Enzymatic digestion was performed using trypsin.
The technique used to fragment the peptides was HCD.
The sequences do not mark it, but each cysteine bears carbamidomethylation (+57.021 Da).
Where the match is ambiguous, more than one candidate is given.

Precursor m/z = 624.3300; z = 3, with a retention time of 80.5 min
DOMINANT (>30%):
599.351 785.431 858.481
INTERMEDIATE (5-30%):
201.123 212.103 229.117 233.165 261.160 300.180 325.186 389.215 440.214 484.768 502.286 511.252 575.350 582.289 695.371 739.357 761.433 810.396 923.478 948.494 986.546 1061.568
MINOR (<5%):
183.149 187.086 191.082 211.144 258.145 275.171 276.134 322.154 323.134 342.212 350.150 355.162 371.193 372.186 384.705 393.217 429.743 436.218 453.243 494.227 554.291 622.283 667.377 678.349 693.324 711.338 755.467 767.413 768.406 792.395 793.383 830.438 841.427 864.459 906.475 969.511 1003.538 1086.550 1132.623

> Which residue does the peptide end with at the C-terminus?
Lysine, K.

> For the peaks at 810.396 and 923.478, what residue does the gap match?
The gap equals 113.082 and corresponds to leucine or isoleucine (L/I), which has a residue mass of 113.084.

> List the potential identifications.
{"VEPNLDAALYWPLNQK": 0.99}

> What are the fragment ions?
  599.351 y5+
  785.431 y6+
  440.214 b4+
  948.494 y7+
  389.215 y3+
  201.123 a2+
  325.186 internal PNL
  810.396 b8+
  582.289 internal PNLDAA
  229.117 b2+
  300.180 y5++
  212.103 internal PN
  923.478 b9+
  511.252 internal PNLDA
  1061.568 y8+
  739.357 b7+
  350.150 internal YW
  453.243 internal PLNQ
  393.217 y6++
  768.406 y6-NH3+
  372.186 y3-NH3+
  1086.550 b10+
  211.144 internal PL
  793.383 b8-NH3+
  792.395 b8-H2O+
  322.154 internal YW-CO
  275.171 y2+
  183.149 internal PL-CO
  258.145 y2-NH3+
  371.193 internal LDAA
  1132.623 y9+
  384.705 y6-NH3++

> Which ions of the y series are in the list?
y2, y3, y5, y6, y7, y8 and y9.